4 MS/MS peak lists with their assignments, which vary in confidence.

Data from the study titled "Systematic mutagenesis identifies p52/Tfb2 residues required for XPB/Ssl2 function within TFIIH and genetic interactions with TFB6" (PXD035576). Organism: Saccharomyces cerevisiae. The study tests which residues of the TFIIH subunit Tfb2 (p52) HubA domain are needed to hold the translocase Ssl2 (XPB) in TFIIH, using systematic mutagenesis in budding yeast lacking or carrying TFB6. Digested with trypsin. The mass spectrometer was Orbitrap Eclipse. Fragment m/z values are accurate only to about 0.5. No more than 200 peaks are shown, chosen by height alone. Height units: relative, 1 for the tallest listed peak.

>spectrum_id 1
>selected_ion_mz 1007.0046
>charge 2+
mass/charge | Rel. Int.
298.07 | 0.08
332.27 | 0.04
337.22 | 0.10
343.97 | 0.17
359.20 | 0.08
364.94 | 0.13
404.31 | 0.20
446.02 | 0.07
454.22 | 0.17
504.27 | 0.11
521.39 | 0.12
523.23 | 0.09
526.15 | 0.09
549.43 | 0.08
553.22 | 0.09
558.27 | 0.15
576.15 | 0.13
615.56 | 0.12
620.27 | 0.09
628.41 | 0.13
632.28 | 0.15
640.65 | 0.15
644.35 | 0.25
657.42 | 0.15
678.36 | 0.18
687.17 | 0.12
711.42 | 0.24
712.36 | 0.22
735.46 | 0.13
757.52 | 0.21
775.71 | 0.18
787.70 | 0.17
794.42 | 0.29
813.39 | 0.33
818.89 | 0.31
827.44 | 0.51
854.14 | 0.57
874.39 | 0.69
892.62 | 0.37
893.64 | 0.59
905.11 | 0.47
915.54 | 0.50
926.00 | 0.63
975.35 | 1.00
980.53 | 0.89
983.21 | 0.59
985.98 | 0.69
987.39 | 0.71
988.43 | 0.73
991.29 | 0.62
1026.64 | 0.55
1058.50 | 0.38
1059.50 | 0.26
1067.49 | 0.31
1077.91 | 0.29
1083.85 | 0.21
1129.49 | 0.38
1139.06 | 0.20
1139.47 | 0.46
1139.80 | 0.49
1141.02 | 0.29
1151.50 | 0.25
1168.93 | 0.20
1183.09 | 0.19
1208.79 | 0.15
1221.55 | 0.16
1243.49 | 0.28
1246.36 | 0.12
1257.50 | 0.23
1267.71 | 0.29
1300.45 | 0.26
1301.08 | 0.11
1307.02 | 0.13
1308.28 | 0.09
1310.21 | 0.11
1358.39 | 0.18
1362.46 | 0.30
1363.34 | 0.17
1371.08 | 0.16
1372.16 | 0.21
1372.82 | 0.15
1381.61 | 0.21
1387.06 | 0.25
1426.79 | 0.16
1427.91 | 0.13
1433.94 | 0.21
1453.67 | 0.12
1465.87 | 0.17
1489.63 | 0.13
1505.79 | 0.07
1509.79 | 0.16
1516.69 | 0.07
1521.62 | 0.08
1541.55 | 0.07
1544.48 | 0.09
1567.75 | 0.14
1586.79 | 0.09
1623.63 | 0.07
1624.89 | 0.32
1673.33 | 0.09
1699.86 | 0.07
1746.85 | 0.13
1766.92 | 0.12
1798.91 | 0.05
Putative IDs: {"IEAALSDALAALQIEDPSAD": "probable"}
Precursor mass error: -0.2 ppm; Share of listed intensity explained: 17%; Termini: one end was not made by the enzyme
Peak assignments: 504.27 y5, 874.39 y8, 987.39 y9, 1026.64 b11, 1058.50 y10, 1059.50 y10 isotope, 1129.49 y11, 1139.80 b12, 1267.71 b13, 1509.79 b15, 1624.89 b16, 1699.86 y17

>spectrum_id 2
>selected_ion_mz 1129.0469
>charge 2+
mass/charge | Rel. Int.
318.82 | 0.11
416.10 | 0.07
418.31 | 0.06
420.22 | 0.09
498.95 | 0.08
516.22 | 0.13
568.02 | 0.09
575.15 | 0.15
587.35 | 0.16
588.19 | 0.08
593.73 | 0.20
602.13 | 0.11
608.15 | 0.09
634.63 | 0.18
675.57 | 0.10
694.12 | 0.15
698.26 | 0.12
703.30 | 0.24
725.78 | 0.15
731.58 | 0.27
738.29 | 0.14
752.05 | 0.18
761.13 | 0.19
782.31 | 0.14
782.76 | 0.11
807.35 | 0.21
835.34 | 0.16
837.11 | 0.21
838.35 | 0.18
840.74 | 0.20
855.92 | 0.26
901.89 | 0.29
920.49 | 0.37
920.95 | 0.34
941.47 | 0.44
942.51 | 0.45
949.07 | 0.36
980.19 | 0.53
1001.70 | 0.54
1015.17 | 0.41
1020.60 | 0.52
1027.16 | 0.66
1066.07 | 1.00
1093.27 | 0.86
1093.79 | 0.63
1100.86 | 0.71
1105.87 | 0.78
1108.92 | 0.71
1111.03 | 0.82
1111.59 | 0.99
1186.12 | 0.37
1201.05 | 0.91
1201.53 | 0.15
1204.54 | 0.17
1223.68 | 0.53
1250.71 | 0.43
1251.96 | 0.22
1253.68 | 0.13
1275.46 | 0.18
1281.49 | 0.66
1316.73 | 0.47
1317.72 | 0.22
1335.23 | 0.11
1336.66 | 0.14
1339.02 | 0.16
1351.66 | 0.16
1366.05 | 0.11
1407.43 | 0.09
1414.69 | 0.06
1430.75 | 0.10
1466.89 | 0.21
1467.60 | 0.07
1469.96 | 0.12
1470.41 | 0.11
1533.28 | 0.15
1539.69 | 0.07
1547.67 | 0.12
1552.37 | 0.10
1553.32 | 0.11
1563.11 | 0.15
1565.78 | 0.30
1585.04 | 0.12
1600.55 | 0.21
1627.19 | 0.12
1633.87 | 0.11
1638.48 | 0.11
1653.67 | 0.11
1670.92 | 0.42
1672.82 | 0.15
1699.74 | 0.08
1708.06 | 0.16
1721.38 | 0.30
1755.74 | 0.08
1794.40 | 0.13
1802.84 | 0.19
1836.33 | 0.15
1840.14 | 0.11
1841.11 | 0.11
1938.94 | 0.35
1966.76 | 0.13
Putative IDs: {"NIPMMPAGEPVLEAIFEVDAN": "probable"}
Precursor mass error: -0.6 ppm; Share of listed intensity explained: 13%; Termini: one end was not made by the enzyme
Peak assignments: 418.31 y4, 587.35 b5, 588.19 b5 isotope, 738.29 b7-NH3, 807.35 y7, 941.47 b9, 1020.60 b10-H2O, 1250.71 b12, 1316.73 y12, 1317.72 y12 isotope, 1670.92 y16, 1938.94 b18

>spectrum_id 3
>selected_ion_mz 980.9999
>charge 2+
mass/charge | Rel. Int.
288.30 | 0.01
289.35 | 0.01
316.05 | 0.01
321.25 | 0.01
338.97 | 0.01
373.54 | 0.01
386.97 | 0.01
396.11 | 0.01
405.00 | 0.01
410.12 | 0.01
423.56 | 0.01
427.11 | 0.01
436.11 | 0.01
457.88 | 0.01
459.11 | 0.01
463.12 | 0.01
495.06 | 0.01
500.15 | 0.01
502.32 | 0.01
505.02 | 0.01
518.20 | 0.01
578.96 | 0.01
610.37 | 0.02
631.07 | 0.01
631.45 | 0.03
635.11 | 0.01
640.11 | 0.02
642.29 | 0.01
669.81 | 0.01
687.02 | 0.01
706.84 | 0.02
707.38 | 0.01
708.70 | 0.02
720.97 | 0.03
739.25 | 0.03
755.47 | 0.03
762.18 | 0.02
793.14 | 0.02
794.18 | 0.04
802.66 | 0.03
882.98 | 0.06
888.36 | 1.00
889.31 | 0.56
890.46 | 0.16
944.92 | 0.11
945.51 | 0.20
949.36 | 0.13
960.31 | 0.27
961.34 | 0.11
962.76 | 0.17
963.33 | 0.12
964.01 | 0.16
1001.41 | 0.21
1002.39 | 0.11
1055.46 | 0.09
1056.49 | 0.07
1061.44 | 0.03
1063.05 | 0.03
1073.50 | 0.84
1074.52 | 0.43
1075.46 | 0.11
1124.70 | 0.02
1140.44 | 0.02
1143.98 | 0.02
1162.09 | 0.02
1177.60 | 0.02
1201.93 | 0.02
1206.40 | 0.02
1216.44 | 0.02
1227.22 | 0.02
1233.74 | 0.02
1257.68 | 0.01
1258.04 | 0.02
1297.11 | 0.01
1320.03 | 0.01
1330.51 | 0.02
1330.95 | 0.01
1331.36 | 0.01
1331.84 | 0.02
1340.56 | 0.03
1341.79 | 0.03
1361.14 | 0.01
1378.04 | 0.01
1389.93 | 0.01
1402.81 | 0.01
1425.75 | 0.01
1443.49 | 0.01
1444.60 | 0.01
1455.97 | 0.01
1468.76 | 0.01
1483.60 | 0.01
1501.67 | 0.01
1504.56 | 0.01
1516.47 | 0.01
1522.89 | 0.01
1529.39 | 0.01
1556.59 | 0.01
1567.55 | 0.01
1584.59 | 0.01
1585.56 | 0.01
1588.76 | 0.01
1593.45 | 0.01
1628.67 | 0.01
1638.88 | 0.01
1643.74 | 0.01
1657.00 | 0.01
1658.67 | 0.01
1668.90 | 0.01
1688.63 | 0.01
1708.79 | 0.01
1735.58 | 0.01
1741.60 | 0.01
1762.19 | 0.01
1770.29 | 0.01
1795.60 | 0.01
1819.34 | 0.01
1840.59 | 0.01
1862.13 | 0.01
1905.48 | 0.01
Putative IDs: {"EFQIIDTLLPGLQDEVM": "likely"}
Peak assignments: 631.45 b5, 888.36 y8, 889.31 y8 isotope, 960.31 b8, 961.34 b8 isotope, 1001.41 y9, 1002.39 y9 isotope, 1055.46 b9-H2O, 1073.50 b9, 1074.52 b9 isotope, 1330.51 y12, 1340.56 b12

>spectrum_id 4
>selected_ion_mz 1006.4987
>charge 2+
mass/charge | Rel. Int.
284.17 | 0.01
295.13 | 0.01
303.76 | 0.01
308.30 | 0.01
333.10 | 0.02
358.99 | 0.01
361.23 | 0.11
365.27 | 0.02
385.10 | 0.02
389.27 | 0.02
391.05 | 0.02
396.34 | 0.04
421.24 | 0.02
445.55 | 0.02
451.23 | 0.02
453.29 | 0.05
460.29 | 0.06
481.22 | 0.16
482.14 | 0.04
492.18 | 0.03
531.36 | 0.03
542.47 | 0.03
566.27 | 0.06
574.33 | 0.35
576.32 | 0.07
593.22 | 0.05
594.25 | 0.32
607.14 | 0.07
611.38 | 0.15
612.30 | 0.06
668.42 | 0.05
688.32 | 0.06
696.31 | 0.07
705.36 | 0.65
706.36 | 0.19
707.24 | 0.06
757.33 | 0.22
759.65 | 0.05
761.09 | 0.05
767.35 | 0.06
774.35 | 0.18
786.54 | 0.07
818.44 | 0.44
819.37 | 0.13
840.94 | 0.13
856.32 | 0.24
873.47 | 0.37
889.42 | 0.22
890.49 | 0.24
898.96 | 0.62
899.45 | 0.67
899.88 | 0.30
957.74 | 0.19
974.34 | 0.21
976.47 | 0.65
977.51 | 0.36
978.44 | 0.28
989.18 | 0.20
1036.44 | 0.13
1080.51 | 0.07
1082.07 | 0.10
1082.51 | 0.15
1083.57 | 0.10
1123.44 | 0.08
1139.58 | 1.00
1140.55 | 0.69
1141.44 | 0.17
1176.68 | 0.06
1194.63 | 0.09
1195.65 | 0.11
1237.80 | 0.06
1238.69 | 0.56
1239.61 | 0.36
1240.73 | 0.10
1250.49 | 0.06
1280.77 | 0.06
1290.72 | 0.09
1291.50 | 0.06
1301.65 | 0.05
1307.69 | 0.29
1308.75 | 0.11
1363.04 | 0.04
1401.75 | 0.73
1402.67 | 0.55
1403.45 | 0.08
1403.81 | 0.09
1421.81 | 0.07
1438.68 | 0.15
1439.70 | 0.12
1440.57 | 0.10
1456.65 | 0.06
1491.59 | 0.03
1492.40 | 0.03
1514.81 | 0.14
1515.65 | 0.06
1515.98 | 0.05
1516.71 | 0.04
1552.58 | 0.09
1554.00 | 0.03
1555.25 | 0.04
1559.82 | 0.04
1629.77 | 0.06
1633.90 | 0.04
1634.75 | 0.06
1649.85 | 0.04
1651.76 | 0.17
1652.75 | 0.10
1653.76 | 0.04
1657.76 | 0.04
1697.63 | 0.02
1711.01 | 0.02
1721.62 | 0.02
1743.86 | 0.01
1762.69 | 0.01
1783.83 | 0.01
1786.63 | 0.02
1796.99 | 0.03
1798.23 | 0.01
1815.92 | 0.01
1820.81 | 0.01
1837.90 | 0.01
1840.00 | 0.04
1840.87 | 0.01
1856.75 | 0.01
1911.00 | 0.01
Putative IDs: {"SGAPANLYVYSAIMNVGER": "confident"}
Precursor mass error: -0.2 ppm; Share of listed intensity explained: 66%; Termini: one end was not made by the enzyme
Peak assignments: 295.13 b4-H2O, 361.23 y3, 460.29 y4, 481.22 b6-NH3, 482.14 b6-NH3 isotope, 574.33 y5, 593.22 b7-H2O, 594.25 b7-NH3, 611.38 b7, 612.30 b7 isotope, 688.32 y6-NH3, 705.36 y6, 706.36 y6 isotope, 757.33 b8-NH3, 774.35 b8, 818.44 y7, 819.37 y7 isotope, 873.47 b9, 889.42 y8, 899.45 y16^2, 976.47 y9, 977.51 y9 isotope, 1036.44 b10, 1123.44 b11, 1139.58 y10, 1140.55 y10 isotope, 1176.68 b12-H2O, 1194.63 b12, 1238.69 y11, 1239.61 y11 isotope, 1290.72 b13-NH3, 1307.69 b13, 1308.75 b13 isotope, 1401.75 y12, 1402.67 y12 isotope, 1421.81 b14-NH3, 1438.68 b14, 1439.70 b14 isotope, 1514.81 y13, 1515.65 y13 isotope, 1633.90 b16-H2O, 1634.75 b16-NH3, 1651.76 b16, 1652.75 b16 isotope, 1796.99 y16, 1837.90 b18